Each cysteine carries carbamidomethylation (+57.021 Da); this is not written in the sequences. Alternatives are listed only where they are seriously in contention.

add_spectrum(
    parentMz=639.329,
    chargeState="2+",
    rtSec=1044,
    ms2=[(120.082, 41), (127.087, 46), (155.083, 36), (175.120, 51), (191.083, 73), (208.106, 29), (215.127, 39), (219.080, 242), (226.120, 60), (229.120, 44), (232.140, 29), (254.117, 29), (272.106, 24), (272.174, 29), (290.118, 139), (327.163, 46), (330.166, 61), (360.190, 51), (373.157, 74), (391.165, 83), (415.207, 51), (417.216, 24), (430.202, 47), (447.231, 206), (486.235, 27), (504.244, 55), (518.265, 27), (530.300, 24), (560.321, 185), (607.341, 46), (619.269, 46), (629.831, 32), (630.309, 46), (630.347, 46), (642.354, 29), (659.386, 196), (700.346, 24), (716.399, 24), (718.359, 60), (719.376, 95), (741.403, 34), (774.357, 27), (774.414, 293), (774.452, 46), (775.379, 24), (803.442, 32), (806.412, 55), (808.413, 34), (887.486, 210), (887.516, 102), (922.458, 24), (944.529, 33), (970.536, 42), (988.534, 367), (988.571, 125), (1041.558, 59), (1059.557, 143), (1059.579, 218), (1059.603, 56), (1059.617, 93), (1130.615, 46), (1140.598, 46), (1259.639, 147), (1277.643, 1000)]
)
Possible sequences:
1. M[+15.9949]AATLDVISQGR [very high, 99%]
Formula: C52H92N16O19S | Theoretical neutral mass: 1276.6445 Da | Cleavages seen: 11 of 11 | Neutral mass: 1276.643 Da
Ions assigned: 175.120 y(1)+ | 232.140 y(2)+ | 360.190 y(3)+ | 447.231 y(4)+ | 560.321 y(5)+ | 659.386 y(6)+ | 774.414 y(7)+ | 887.486 y(8)+ | 988.534 y(9)+ | 1059.579 y(10)+ | 530.300 y(10)++ | 1130.615 y(11)+ | 219.080 b(2)+ | 290.118 b(3)+ | 391.165 b(4)+ | 504.244 b(5)+ | 619.269 b(6)+ | 718.359 b(7)+ | 430.202 y(4)-NH3+ | 642.354 y(6)-NH3+ | 970.536 y(9)-H2O+ | 1041.558 y(10)-H2O+ | 155.083 b(2)-CH4SO+ | 226.120 b(3)-CH4SO+ | 272.106 b(3)-H2O+ | 327.163 b(4)-CH4SO+ | 373.157 b(4)-H2O+ | 486.235 b(5)-H2O+ | 700.346 b(7)-H2O+ | 191.083 a(2)+ | 630.309 precursor-H2O++ | 1277.643 precursor+ | 229.120 internal LD | 330.166 internal TLD

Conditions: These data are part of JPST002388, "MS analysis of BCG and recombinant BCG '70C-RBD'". For digestion, trypsin was used. Spectra from TripleTOF 5600.